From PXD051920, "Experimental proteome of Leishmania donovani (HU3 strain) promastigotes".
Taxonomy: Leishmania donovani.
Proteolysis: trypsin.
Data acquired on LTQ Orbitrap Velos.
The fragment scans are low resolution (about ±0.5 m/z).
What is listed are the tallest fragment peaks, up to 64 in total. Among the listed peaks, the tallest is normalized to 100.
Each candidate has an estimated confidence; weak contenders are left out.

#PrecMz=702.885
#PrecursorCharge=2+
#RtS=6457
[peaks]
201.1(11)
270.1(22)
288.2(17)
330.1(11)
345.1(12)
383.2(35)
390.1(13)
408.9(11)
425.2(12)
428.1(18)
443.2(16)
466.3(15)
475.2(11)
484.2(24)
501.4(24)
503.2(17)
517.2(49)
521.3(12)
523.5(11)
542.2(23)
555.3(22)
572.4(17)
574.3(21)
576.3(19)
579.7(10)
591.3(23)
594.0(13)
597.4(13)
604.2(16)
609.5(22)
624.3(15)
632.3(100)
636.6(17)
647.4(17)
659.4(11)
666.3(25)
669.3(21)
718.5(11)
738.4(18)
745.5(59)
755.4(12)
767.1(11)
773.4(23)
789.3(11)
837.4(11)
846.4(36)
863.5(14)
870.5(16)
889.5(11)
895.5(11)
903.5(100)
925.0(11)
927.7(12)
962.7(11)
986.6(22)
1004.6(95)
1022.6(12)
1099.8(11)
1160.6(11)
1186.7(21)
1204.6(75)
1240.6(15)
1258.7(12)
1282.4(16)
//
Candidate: TVSLTGTIDN[Deamidated]GVVK
Est. probability: 90%
Alternatives: nothing close
Modified residues: deamidation on N10
Formula: C60H105N15O23
Monoisotopic mass: 1403.7508 Da
Bonds covered: 10 of 13
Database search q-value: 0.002
Measured neutral mass: 1403.755 Da
Stretches of unproven order: T1-V2, N10-G11
Matched peaks: [(345.1, "y3"), (517.2, "y5"), (632.3, "y6"), (745.5, "y7"), (846.4, "y8"), (903.5, "y9"), (1004.6, "y10"), (1204.6, "y12"), (201.1, "b2"), (288.2, "b3"), (773.4, "b8"), (1258.7, "b13"), (270.1, "b3-H2O"), (383.2, "b4-H2O"), (484.2, "b5-H2O"), (755.4, "b8-H2O"), (870.5, "b9-H2O"), (1240.6, "b13-H2O")]